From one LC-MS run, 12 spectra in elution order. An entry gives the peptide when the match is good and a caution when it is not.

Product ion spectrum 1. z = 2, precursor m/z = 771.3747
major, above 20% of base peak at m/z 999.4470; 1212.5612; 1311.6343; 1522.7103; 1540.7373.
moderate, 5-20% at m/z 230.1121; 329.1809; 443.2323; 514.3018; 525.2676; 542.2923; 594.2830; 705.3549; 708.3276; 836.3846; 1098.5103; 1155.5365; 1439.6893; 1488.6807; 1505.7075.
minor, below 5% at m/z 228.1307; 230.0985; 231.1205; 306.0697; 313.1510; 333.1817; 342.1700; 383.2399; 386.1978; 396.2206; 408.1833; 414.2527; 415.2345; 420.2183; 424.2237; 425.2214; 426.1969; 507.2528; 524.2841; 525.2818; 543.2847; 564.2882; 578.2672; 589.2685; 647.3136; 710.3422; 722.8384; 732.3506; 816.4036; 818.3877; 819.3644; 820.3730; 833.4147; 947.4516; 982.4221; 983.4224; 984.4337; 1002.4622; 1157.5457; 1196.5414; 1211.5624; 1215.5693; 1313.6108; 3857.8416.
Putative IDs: unknown
A peptide near this m/z would explain some peaks: TQVGGVYQNSSSTGR (2+), giving 230.1121 (b2) | 329.1809 (b3) | 420.2183 (y4) | 507.2528 (y5) | 542.2923 (b6) | 594.2830 (y6) | 705.3549 (b7) | 708.3276 (y7) | 833.4147 (b8) | 836.3846 (y8) | 947.4516 (b9) | 999.4470 (y9) | 1098.5103 (y10) | 1155.5365 (y11) | 1212.5612 (y12) | 1311.6343 (y13) | 1439.6893 (y14)

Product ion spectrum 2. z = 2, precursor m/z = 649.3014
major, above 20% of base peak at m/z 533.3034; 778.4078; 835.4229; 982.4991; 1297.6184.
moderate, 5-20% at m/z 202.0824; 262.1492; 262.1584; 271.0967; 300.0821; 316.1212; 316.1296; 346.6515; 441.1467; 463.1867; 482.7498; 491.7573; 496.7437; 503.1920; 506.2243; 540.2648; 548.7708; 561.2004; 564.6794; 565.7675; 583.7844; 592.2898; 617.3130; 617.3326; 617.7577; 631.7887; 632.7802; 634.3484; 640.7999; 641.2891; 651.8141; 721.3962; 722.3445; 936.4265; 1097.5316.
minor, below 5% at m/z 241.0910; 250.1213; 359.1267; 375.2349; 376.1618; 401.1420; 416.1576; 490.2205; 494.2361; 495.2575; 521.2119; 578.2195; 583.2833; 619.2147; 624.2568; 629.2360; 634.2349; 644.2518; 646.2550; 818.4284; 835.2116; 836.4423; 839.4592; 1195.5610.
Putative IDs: unknown
A peptide near this m/z would explain some peaks: NSNFGGSTSAISR (2+), giving 202.0824 (b2) | 262.1492 (y2) | 375.2349 (y3) | 533.3034 (y5) | 634.3484 (y6) | 778.4078 (y8) | 835.4229 (y9) | 982.4991 (y10)

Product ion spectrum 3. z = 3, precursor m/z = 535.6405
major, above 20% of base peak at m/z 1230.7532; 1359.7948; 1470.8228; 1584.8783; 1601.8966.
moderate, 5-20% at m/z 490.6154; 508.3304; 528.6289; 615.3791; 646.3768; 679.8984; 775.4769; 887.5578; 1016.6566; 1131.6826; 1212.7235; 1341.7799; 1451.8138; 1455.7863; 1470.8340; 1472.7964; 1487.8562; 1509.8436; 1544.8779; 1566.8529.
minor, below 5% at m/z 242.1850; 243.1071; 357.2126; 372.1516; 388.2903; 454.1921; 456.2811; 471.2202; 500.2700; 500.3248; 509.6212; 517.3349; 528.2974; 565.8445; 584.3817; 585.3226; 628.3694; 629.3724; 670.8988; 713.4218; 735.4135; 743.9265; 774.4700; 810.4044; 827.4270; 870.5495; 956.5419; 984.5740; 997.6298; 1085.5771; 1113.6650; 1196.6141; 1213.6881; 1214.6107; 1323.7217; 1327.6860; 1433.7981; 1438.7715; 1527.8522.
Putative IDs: {"M[+15.9949]QVVEIIMKEIKK": 0.30}
Ion assignments: 388.2903 (y3) | 517.3349 (y4) | 1131.6826 (y9) | 1230.7532 (y10) | 1113.6650 (y9-H2O) | 1212.7235 (y10-H2O)

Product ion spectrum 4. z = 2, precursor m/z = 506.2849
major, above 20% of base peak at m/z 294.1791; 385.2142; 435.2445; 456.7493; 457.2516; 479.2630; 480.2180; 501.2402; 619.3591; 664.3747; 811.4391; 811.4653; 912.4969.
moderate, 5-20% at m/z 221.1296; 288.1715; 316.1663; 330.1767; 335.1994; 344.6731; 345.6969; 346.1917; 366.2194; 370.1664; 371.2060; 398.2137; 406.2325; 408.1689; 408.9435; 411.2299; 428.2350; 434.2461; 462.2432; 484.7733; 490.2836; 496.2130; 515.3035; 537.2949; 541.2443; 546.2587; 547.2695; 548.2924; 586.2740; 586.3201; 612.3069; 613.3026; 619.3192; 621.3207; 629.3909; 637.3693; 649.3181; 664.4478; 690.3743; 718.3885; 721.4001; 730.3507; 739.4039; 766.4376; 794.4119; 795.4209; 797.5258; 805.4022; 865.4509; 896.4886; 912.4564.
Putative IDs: unassigned

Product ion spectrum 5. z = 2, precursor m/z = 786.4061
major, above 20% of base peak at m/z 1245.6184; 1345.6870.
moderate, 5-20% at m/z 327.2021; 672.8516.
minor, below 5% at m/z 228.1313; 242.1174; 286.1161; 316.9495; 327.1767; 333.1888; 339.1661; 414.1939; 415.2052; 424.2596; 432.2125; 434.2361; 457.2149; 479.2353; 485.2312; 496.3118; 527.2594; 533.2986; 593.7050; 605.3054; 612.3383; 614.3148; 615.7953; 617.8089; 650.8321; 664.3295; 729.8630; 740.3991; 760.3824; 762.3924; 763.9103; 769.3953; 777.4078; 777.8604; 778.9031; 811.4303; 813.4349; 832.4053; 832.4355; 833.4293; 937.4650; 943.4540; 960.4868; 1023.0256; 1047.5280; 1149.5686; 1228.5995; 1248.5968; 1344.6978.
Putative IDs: unassigned

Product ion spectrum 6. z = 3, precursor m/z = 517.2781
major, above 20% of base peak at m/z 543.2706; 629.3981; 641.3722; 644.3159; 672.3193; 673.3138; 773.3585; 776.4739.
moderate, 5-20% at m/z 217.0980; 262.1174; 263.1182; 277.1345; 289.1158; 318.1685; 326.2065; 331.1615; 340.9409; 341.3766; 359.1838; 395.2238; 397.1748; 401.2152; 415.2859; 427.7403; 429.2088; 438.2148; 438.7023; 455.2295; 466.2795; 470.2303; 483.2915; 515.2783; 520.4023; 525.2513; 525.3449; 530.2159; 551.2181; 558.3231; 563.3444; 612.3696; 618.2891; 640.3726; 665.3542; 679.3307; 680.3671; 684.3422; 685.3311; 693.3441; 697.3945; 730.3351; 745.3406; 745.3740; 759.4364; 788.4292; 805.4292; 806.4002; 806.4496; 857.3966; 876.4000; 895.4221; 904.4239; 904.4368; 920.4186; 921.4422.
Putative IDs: no confident match

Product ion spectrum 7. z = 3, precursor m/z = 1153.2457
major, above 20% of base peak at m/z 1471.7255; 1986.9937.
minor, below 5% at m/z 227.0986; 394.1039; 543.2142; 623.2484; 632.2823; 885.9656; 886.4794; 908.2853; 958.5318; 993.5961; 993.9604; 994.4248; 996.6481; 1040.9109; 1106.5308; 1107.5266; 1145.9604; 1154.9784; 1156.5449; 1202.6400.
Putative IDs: unassigned

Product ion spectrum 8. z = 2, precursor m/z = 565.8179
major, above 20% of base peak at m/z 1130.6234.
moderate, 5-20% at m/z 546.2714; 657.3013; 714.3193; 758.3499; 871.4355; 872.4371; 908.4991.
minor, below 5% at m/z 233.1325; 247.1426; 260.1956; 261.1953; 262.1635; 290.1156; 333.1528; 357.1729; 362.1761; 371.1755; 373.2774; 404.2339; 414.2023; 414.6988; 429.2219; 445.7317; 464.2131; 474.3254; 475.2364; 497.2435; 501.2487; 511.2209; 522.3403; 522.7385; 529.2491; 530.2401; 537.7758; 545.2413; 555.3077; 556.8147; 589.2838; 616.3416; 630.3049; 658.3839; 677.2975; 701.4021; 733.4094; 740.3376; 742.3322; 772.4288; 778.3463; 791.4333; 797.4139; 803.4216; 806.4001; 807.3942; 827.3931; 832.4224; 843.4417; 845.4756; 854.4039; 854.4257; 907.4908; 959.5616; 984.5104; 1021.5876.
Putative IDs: none found

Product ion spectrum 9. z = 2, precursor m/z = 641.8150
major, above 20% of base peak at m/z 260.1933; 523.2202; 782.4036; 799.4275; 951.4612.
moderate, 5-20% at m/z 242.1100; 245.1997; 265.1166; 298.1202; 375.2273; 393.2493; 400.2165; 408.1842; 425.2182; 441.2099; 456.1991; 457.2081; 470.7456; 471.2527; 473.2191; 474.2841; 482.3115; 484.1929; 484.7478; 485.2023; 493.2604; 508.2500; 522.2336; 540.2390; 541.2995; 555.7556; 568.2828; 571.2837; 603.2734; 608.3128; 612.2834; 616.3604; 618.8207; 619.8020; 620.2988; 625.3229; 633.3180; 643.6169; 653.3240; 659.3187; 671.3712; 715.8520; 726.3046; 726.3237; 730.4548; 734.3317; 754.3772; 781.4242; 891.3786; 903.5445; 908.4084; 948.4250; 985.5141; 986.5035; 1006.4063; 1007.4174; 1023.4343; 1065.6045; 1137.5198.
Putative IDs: unassigned

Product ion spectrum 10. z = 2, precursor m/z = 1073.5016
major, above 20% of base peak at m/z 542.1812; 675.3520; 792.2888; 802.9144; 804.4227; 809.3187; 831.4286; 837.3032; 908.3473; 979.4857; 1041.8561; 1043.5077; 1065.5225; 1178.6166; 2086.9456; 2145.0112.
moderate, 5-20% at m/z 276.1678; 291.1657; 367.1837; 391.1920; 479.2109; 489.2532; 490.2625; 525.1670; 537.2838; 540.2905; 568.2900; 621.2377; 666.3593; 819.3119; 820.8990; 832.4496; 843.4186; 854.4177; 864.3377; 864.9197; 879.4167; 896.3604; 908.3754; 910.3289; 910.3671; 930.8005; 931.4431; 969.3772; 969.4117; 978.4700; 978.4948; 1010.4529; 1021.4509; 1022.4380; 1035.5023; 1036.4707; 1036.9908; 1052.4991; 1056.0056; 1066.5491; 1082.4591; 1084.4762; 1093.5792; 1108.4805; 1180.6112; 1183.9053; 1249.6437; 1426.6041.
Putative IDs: unassigned

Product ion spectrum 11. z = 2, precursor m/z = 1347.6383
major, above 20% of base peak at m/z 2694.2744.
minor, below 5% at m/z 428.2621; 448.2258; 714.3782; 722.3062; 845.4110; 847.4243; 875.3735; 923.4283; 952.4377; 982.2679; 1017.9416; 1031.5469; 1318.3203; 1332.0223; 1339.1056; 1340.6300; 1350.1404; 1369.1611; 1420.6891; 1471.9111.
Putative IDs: {"AGPFDYTISGPMPDITESTTNAGPVR": 0.60}
Ion assignments: 428.2621 (y4) | 714.3782 (y7) | 952.4377 (b9) | 1339.1056 (precursor-NH3 2+) | 2694.2744 (precursor)

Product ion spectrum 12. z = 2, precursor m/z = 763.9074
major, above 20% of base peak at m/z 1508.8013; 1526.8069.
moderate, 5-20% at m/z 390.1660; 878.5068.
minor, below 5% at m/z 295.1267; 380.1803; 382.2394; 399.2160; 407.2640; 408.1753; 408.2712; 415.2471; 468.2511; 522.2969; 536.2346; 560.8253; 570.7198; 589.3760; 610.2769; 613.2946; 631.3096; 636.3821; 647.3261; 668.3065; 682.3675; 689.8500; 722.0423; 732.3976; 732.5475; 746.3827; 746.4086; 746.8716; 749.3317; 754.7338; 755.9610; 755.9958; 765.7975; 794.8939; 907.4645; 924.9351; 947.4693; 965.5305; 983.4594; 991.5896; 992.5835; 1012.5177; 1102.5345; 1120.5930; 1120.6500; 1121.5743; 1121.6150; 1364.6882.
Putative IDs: unidentified

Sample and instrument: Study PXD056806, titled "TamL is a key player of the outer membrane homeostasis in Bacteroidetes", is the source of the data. Biological source: Flavobacterium johnsoniae. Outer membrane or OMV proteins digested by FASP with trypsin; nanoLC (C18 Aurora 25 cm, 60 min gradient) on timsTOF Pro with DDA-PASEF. Recorded for this sample: medium: CYE medium. Protease: trypsin. Spectra from timsTOF Pro.